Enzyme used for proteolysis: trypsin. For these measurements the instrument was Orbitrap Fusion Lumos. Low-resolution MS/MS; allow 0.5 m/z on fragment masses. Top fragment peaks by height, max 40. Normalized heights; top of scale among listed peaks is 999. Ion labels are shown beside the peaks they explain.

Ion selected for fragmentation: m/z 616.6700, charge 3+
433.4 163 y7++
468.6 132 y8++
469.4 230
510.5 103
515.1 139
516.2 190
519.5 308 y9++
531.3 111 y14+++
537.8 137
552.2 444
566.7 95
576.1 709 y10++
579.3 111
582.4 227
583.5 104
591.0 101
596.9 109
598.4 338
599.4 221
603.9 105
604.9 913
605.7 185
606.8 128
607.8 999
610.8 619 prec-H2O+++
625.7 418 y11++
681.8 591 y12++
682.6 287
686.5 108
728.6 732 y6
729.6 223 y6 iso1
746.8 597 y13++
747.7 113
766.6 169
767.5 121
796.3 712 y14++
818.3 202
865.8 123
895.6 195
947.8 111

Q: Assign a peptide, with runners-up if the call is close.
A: QEVEIVLTAHPTQINR - almost certain, 99%

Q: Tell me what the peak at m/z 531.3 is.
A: What appears at m/z 531.3 is y14+++, namely the last 14 residues (VEIVLTAHPTQINR), charge 3+.

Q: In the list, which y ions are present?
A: y6, y7, y8, y9, y10, y11, y12, y13 and y14.